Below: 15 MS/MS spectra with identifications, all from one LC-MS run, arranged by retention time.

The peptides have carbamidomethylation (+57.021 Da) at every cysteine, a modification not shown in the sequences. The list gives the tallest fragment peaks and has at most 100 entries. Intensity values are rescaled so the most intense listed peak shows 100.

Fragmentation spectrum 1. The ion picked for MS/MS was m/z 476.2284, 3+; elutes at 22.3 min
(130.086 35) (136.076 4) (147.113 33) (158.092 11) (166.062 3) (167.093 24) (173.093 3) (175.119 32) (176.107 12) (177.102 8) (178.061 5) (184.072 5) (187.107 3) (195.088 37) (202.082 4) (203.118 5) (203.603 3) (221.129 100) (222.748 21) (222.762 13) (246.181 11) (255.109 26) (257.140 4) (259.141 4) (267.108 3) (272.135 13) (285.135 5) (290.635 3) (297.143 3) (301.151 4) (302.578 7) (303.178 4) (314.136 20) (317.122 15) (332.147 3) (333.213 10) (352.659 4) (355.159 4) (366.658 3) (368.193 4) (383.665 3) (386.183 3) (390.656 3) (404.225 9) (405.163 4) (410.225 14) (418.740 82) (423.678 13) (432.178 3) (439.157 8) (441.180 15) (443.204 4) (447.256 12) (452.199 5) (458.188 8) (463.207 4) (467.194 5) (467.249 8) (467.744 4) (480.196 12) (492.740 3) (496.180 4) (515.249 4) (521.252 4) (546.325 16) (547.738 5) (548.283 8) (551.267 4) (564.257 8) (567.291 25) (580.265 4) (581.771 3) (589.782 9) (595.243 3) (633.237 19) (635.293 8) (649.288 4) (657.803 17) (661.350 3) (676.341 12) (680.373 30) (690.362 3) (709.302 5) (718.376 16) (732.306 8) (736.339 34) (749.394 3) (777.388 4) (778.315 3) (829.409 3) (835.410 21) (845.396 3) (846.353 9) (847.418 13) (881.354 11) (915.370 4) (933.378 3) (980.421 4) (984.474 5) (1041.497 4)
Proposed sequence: TFHGHEGDVNSVK
Confidence: secure, 99%
Competing matches: none found
Mods: none
Elemental formula: C61H91N19O21
Intensity explained: 33%
Protein match: Guanine nucleotide-binding protein subunit beta-2 (KK1_007874, A0A151U7B8)
Taxon: Cajanus cajan
Measured neutral mass: 1425.663 Da
Identified fragments:
a2: 221.13
y1-NH3: 130.09
y1: 147.11
y7: 718.38
y5: 546.33
b8(2+): 441.18
y8: 847.42
y4: 447.26
y2: 246.18
b8: 881.35
y3: 333.21
y11(2+): 589.78
internal HEGD: 439.16
b6: 709.30
b10(2+): 547.74
y9: 984.47
b9: 980.42
b5: 580.27
b6(2+): 355.16
internal VNS: 301.15
y10: 1041.50
y10(2+): 521.25
b4: 443.20
internal HGH: 332.15
y9(2+): 492.74
y6: 661.35
b5(2+): 290.64
b3: 386.18
y8-H2O: 829.41
b7(2+): 383.67
b8-H2O(2+): 432.18

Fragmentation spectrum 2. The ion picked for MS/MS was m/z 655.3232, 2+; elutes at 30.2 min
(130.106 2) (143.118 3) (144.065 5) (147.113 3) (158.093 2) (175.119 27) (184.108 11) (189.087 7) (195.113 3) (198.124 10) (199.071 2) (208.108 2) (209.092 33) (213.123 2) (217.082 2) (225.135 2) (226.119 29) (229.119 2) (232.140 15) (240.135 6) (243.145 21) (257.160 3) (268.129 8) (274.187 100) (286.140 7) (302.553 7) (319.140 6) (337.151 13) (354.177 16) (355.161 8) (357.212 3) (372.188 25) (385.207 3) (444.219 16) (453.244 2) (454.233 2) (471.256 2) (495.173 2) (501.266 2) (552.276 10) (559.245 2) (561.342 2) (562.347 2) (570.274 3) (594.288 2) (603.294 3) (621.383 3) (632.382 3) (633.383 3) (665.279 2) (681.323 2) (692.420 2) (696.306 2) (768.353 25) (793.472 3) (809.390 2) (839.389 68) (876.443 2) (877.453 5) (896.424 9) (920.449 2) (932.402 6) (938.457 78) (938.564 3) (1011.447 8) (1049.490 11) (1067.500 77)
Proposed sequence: NKEVASEYDVR
Confidence: secure, 99%
Competing matches: none found
Mods: none
Elemental formula: C55H88N16O21
Intensity explained: 70%
Protein match: Protein disulfide-isomerase (KK1_003181, A0A151SQ13)
Taxon: Cajanus cajan
Measured neutral mass: 1308.632 Da
Identified fragments:
y2: 274.19
y8: 938.46
y9: 1067.50
y7: 839.39
b2-NH3: 226.12
y1: 175.12
b3: 372.19
y6: 768.35
b2: 243.15
b3-H2O: 354.18
y9-H2O: 1049.49
y4: 552.28
b3-NH3: 355.16
internal SE-CO: 189.09
internal KEV: 357.21
y2-NH3: 257.16
internal SE-H2O: 199.07
internal SE: 217.08
internal SEYD: 495.17
y5: 681.32
b4: 471.26
y8-H2O: 920.45
b4-H2O: 453.24
b4-NH3: 454.23
b2-H2O: 225.14
y1-NH3: 158.09
internal EV: 229.12

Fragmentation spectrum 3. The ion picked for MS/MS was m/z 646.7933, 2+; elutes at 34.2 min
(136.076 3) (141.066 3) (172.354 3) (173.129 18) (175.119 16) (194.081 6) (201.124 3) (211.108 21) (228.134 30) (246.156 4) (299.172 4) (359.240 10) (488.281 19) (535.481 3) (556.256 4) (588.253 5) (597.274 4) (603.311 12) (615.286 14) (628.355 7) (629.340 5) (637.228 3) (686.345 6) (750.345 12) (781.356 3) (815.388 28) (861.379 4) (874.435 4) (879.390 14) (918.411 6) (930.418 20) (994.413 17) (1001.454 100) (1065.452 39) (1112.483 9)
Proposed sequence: VQADEM(ox)DELAR
Confidence: secure, 99%
Competing matches: none found
Mods: oxidation on M6
Elemental formula: C51H85N15O22S
Intensity explained: 79%
Protein match: Ferredoxin--nitrite reductase, chloroplastic (KK1_046628, A0A151UD23)
Taxon: Cajanus cajan
Measured neutral mass: 1291.572 Da
Identified fragments:
y9-CH4SO: 1001.45
y9: 1065.45
b2: 228.13
y7-CH4SO: 815.39
b2-NH3: 211.11
y8-CH4SO: 930.42
y4: 488.28
y8: 994.41
y1: 175.12
y7: 879.39
y5: 603.31
y6: 750.35
y3: 359.24
y6-CH4SO: 686.35
y10-H2O(2+): 588.25
y2: 246.16
b3: 299.17
y7-H2O: 861.38

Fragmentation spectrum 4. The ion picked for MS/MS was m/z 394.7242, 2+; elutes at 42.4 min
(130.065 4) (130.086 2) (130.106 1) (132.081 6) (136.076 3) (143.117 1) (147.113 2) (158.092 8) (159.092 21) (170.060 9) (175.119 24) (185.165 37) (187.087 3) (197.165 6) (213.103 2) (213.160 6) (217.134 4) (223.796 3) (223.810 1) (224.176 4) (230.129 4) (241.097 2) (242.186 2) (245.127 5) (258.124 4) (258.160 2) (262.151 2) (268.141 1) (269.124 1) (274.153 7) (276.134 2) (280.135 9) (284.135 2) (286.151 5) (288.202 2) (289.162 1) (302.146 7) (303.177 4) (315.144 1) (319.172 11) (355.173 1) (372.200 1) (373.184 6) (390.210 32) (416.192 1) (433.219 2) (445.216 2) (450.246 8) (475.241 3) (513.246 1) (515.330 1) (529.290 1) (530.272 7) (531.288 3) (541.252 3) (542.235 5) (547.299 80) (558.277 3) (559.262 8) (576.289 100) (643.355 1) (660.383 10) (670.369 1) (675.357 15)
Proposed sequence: IVWAGSR
Confidence: secure, 99%
Competing matches: none found
Mods: none
Elemental formula: C36H57N11O9
Intensity explained: 59%
Measured neutral mass: 787.434 Da
Identified fragments:
y5: 576.29
a2: 185.17
y4: 390.21
y1: 175.12
Imm-W: 159.09
y6: 675.36
y3: 319.17
y5-NH3(2+): 280.14
y5-NH3: 559.26
y1-NH3: 158.09
y3-NH3: 302.15
y4-NH3: 373.18
b2: 213.16
y2-NH3: 245.13
internal WA: 258.12
internal WA-CO: 230.13
y5-H2O: 558.28
y2: 262.15
internal WAG: 315.14
y4-H2O: 372.20

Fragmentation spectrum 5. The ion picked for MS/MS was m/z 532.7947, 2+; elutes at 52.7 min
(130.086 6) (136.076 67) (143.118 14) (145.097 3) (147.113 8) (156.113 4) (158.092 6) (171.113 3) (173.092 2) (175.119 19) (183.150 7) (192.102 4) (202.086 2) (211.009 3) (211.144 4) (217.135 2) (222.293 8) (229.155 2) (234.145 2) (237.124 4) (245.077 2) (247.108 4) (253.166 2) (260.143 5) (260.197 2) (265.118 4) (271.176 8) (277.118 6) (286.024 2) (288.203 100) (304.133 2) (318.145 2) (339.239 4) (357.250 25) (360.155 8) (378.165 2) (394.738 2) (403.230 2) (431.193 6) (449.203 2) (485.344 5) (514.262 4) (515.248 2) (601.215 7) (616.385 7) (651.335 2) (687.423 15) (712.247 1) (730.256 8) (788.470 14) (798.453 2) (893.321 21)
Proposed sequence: (ac)-AYTAMKPIK
Confidence: secure, 99%
Competing matches: none found
Mods: acetylation on the N-terminus
Elemental formula: C49H81N11O13S
Intensity explained: 41%
Protein match: 40S ribosomal protein S20-2 (KK1_009803, A0A151TU49)
Taxon: Cajanus cajan
Measured neutral mass: 1063.575 Da
Identified fragments:
Imm-Y: 136.08
y3: 357.25
y6: 687.42
y7: 788.47
y1: 147.11
b3-H2O: 360.16
y5: 616.39
y1-NH3: 130.09
b4-H2O: 431.19
b2: 277.12
y4: 485.34
y3-H2O: 339.24
y7(2+): 394.74
internal TAM: 304.13
y2: 260.20
b3: 378.17
b4: 449.20

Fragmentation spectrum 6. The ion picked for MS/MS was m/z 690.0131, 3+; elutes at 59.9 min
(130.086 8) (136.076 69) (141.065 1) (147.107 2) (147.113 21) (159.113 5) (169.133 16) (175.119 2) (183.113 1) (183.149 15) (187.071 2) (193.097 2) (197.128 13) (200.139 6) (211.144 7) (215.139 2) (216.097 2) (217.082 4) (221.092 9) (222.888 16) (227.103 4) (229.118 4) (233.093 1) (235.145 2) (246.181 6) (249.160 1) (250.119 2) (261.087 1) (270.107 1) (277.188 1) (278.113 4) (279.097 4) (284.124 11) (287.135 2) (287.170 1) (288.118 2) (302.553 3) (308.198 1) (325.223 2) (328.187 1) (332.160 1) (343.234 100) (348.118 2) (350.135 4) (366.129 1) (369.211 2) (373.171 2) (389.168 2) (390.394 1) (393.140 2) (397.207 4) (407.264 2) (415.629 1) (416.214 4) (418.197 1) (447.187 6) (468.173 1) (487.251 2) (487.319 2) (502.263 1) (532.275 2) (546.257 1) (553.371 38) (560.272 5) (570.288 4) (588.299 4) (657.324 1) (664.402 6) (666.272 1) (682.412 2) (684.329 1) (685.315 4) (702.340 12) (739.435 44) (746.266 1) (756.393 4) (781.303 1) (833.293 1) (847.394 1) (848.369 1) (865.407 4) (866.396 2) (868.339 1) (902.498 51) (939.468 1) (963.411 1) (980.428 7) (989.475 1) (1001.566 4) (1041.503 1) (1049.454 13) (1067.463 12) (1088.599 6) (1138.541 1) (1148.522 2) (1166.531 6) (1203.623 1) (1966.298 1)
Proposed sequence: AKSEATNYDSVYGEPIPVK
Confidence: secure, 99%
Competing matches: none found
Mods: none
Elemental formula: C92H142N22O32
Intensity explained: 87%
Protein match: Proteasome subunit alpha type (KK1_002242, A0A151SML4)
Taxon: Cajanus cajan
Measured neutral mass: 2067.017 Da
Identified fragments:
y3: 343.23
Imm-Y: 136.08
y8: 902.50
y7: 739.44
y5: 553.37
y1: 147.11
internal PV-CO: 169.13
internal PI-CO: 183.15
b10-H2O: 1049.45
internal PV: 197.13
b7: 702.34
b10: 1067.46
internal GEP: 284.12
internal YG: 221.09
y1-NH3: 130.09
b9: 980.43
internal PI: 211.14
y6-H2O: 664.40
b11: 1166.53
b2: 200.14
y2: 246.18
y10: 1088.60
internal YGEP: 447.19
b6: 588.30
b8: 865.41
internal SE: 217.08
b4: 416.21
internal EP: 227.10
b7-NH3: 685.32
internal NY: 278.11
internal YGE: 350.14
internal GEPI: 397.21
b6-H2O: 570.29
internal YD: 279.10
y9: 1001.57
internal NY-CO: 250.12
y3-H2O: 325.22
internal TN: 216.10
y6: 682.41
internal GE: 187.07
internal YDS-H2O: 348.12
internal PIPV: 407.26
internal NYD: 393.14
b5: 487.25
internal SEA: 288.12
b11-H2O: 1148.52
internal SEAT: 389.17
internal YG-CO: 193.10
internal ATN: 287.14
y11: 1203.62
a11: 1138.54
y5(2+): 277.19
internal YDS: 366.13
b9-NH3: 963.41
internal PIP: 308.20
b8-H2O: 847.39
internal SEA-H2O: 270.11
b3: 287.17
b2-NH3: 183.11

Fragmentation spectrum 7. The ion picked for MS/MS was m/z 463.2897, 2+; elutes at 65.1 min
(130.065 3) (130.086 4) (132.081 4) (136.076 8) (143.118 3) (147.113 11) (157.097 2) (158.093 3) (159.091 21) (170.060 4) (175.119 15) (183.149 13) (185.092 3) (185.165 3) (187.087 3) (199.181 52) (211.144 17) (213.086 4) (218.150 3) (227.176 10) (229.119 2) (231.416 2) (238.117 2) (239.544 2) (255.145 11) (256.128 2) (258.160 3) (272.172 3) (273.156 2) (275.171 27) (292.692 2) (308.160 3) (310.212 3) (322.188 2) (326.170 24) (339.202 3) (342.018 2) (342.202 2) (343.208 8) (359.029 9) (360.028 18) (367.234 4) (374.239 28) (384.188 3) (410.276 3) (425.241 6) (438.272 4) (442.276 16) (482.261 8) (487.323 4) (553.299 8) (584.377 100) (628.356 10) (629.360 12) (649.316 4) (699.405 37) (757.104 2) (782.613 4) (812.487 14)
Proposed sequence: IIDPLVGAK
Confidence: secure, 99%
Competing matches: none found
Mods: none
Elemental formula: C43H76N10O12
Intensity explained: 64%
Protein match: Uncharacterized protein (KK1_019385, A0A151TCK4)
Taxon: Cajanus cajan
Measured neutral mass: 924.565 Da
Identified fragments:
y6: 584.38
a2: 199.18
y7: 699.41
y4: 374.24
y3: 275.17
internal IDP: 326.17
internal PL: 211.14
y8: 812.49
internal PL-CO: 183.15
y1: 147.11
b2: 227.18
internal DPLV: 425.24
y5: 487.32
internal DP: 213.09
y1-NH3: 130.09
internal PLVG: 367.23
internal PLVGA: 438.27
internal PLV: 310.21
internal DP-CO: 185.09
y2: 218.15
internal ID: 229.12
y6(2+): 292.69
internal VG: 157.10
b3: 342.20

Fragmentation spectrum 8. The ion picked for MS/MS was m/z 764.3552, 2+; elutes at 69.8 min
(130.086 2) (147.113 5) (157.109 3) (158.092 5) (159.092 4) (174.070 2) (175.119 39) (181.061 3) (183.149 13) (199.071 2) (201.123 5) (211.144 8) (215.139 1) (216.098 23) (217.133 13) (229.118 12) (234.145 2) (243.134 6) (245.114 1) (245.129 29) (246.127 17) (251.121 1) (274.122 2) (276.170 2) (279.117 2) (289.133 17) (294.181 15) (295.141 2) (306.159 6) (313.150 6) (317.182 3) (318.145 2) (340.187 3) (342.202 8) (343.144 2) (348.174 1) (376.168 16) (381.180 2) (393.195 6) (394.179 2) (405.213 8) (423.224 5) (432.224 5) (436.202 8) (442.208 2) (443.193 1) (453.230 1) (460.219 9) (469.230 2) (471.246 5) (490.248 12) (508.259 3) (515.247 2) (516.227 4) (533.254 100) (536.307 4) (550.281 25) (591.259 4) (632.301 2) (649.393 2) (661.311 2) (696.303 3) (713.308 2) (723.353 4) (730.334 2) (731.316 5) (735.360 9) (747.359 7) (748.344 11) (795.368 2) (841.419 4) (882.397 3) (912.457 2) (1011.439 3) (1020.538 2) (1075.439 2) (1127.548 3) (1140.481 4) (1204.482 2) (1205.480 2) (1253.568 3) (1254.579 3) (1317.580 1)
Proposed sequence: LPLEESYWESM(ox)K
Confidence: probable, 90%
Competing matches: none found
Mods: oxidation on M11
Elemental formula: C69H102N14O23S
Intensity explained: 11%
Measured neutral mass: 1526.696 Da
Identified fragments:
a2: 183.15
b2: 211.14
y1: 147.11
y9-CH4SO: 1140.48
Imm-W: 159.09
y3-CH4SO: 317.18
y7-CH4SO: 882.40
y8-CH4SO: 1011.44
y10-CH4SO+i: 1254.58
y5: 696.30
y10-CH4SO: 1253.57
y9+i: 1205.48
y9: 1204.48
y1-NH3: 130.09
y8: 1075.44
y3: 381.18
y6-CH4SO: 795.37
y5-CH4SO: 632.30

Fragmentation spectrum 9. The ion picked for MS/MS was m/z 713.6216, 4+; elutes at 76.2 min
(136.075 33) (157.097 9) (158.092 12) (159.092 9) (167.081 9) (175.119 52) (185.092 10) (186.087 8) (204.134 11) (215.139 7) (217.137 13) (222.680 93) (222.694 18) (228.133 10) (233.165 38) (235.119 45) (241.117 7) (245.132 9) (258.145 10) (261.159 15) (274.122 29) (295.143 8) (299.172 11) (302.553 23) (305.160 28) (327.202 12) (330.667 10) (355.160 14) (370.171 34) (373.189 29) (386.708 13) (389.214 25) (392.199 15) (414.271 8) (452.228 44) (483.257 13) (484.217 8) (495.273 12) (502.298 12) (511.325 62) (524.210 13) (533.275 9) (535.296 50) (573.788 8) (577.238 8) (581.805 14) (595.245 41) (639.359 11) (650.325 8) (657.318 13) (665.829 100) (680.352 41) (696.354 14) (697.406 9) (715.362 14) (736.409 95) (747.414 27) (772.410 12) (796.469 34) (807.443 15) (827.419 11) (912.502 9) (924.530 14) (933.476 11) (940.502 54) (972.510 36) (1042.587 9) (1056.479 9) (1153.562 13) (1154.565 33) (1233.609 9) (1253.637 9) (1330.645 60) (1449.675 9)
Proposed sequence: LFPHLFGQPSANLVPSDSHAPHINQK
Confidence: probable, 90%
Competing matches: none found
Mods: none
Elemental formula: C130H195N37O36
Intensity explained: 40%
Protein match: Pyrophosphate--fructose 6-phosphate 1-phosphotransferase subunit beta (PFP-BETA, A0A151SU15)
Taxon: Cajanus cajan
Measured neutral mass: 2850.457 Da
Identified fragments:
y12(2+): 665.83
y6: 736.41
y12: 1330.65
b8: 940.50
internal PHLFGQ: 680.35
internal PSDSHA: 595.25
a2: 233.17
internal GQPS: 370.17
y3: 389.21
y7: 807.44
b2: 261.16
y13(2+): 715.36
internal PSDSH: 524.21
y12-NH3(2+): 657.32
internal PSANL: 483.26
b4: 495.27
y4: 502.30
internal NLV: 327.20
y5: 639.36
internal ANL: 299.17
y2-NH3: 258.15
y11: 1233.61
y10(2+): 573.79

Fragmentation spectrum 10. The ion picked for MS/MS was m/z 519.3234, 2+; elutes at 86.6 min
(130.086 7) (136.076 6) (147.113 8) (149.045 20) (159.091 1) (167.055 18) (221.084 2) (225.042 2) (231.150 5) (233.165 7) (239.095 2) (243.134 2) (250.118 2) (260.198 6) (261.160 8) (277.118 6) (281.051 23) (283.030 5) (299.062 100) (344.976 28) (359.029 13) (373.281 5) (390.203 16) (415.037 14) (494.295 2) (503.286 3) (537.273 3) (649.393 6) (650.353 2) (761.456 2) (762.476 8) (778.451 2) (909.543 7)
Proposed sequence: KFLFELLK
Confidence: probable, 90%
Competing matches: none found
Mods: none
Elemental formula: C53H84N10O11
Intensity explained: 15%
Protein match: Alpha-aminoadipic semialdehyde synthase (KK1_004060, A0A151SSQ2)
Taxon: Cajanus cajan
Measured neutral mass: 1036.632 Da
Identified fragments:
y6: 762.48
y1: 147.11
y7: 909.54
y1-NH3: 130.09
y5: 649.39
y2: 260.20
y3: 373.28
b6: 778.45

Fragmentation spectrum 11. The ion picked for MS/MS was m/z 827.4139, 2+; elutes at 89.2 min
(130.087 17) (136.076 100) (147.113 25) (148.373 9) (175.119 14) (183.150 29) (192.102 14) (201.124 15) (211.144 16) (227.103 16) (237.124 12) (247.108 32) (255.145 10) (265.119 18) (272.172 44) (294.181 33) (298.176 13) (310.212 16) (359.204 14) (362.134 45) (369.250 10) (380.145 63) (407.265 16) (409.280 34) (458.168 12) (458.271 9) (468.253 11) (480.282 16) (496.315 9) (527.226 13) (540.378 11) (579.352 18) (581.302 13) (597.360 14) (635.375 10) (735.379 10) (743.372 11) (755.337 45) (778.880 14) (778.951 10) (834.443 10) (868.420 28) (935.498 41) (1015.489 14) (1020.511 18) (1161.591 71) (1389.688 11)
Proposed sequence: YTDLPEHYIDLFK
Confidence: secure, 99%
Competing matches: none found
Mods: none
Elemental formula: C79H112N16O23
Intensity explained: 61%
Protein match: Starch synthase, chloroplastic/amyloplastic (KK1_035665, A0A151RK25)
Taxon: Cajanus cajan
Measured neutral mass: 1652.813 Da
Identified fragments:
Imm-Y: 136.08
y9: 1161.59
b3: 380.15
b3-H2O: 362.13
internal PEHYID: 755.34
y7: 935.50
y2: 294.18
b2-H2O: 247.11
internal LP-CO: 183.15
y1: 147.11
b2: 265.12
y1-NH3: 130.09
internal PE: 227.10
internal LP: 211.14
y3: 407.27
internal PEHY: 527.23
y9(2+): 581.30
a2: 237.12
y7(2+): 468.25
y5: 635.38

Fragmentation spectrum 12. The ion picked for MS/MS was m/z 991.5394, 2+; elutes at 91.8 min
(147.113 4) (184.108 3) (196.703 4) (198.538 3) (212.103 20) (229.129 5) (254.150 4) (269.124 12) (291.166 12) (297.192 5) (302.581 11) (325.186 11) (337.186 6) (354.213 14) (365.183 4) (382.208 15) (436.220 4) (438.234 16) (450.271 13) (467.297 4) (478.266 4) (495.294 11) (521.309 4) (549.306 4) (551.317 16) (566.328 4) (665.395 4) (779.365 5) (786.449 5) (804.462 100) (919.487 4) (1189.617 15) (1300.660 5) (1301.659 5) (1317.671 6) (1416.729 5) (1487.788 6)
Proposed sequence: LGPNIAVQGNVDPGVLFGSK
Confidence: secure, 99%
Competing matches: none found
Mods: none
Elemental formula: C89H144N24O27
Intensity explained: 83%
Protein match: Uroporphyrinogen decarboxylase (KK1_020018, A0A151U9D0)
Taxon: Cajanus cajan
Measured neutral mass: 1981.064 Da
Identified fragments:
y8: 804.46
internal PN: 212.10
y4: 438.23
y5: 551.32
y12: 1189.62
b4: 382.21
a4: 354.21
y3: 291.17
internal GPN: 269.12
b5: 495.29
internal PNI: 325.19
y15: 1487.79
y13: 1317.67
y13-NH3+i: 1301.66
y8-H2O: 786.45
y13-NH3: 1300.66
y9: 919.49
a5: 467.30
b7: 665.40
y1: 147.11
b6-NH3: 549.31
b5-NH3: 478.27
b4-NH3: 365.18
b6: 566.33
internal PGV: 254.15
internal PN-CO: 184.11

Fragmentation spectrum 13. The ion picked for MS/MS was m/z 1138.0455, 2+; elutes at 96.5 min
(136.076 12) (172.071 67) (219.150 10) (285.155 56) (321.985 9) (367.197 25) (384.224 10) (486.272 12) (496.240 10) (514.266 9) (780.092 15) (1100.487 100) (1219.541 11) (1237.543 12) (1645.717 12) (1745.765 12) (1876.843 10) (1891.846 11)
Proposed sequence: GNLVFVFNFHPENTYEGYK
Confidence: probable, 90%
Competing matches: none found
Mods: none
Elemental formula: C108H147N25O30
Intensity explained: 83%
Protein match: 1,4-alpha-glucan-branching enzyme 1, chloroplastic/amyloplastic (KK1_030562, A0A151RZ06)
Taxon: Cajanus cajan
Measured neutral mass: 2274.076 Da
Identified fragments:
y9: 1100.49
b2: 172.07
b3: 285.16
y3: 367.20
Imm-Y: 136.08
y13: 1645.72
y10: 1237.54
y15: 1891.85
y10-H2O: 1219.54
b4: 384.22
y4: 496.24
b5-NH3: 514.27

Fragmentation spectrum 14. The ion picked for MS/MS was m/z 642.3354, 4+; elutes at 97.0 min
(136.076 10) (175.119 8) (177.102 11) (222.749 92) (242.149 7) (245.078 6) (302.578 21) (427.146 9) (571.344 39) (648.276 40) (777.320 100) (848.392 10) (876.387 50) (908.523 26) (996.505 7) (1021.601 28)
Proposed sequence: RASSMDEVLQEADIISLHPVLDK
Confidence: probable, 90%
Competing matches: none found
Mods: none
Elemental formula: C110H184N30O38S
Intensity explained: 66%
Protein match: glycerate dehydrogenase (KK1_008367, A0A151TQ93)
Taxon: Cajanus cajan
Measured neutral mass: 2565.312 Da
Identified fragments:
b7: 777.32
b8: 876.39
b6: 648.28
y5: 571.34
y9: 1021.60
y8: 908.52
a8: 848.39
internal LQ: 242.15
internal DE: 245.08

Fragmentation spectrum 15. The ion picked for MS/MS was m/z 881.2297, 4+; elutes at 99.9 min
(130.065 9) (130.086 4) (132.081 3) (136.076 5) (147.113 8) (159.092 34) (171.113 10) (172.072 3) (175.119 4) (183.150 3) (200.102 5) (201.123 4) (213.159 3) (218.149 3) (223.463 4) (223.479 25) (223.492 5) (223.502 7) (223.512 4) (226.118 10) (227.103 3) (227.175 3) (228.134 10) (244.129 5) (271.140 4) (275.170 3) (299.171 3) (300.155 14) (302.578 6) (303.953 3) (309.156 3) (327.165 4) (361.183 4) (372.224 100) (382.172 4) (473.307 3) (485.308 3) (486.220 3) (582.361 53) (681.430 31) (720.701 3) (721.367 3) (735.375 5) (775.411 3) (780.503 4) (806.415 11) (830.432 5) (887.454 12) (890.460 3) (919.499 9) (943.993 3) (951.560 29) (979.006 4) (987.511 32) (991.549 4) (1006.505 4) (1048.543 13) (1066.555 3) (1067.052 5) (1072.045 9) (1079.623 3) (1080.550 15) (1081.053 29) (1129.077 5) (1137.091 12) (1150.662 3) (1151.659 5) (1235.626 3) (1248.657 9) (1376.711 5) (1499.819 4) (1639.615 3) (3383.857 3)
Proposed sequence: IGEIGEKYDKTPTQVSLNWLVAQGNVVPIPGAK
Confidence: secure, 99%
Competing matches: none found
Mods: none
Elemental formula: C160H257N41O48
Intensity explained: 70%
Protein match: NADP-dependent oxidoreductase domain-containing protein (KK1_035555, A0A151RKD6)
Taxon: Cajanus cajan
Measured neutral mass: 3520.890 Da
Identified fragments:
y4: 372.22
y6: 582.36
Imm-W: 159.09
b18(2+): 987.51
y7: 681.43
y10: 951.56
b19(2+)+i: 1081.05
b19(2+): 1080.55
b3: 300.16
b20(2+): 1137.09
internal PGA: 226.12
internal QV: 228.13
b2: 171.11
b19-NH3(2+): 1072.05
y1: 147.11
b15(2+): 830.43
Imm-Y: 136.08
internal DK: 244.13
internal AQ: 200.10
y2-NH3: 201.12
internal GNV: 271.14
b18-NH3(2+): 979.01
y1-NH3: 130.09
internal PTQ: 327.17
y8: 780.50
y11: 1079.62
internal VAQ: 299.17
y2: 218.15
internal PTQ-H2O: 309.16
b8: 890.46
y12: 1150.66
y3: 275.17
y5: 485.31
internal GN: 172.07
b19(3+): 720.70
internal LV: 213.16

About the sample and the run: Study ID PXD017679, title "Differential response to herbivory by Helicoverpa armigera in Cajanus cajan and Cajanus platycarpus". The sample originates from Cajanus cajan. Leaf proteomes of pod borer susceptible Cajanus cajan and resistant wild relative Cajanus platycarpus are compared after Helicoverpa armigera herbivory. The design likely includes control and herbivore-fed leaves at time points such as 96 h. Sample details: material: leaf. Digestion: trypsin. Tandem mass spectra were obtained on Q Exactive HF.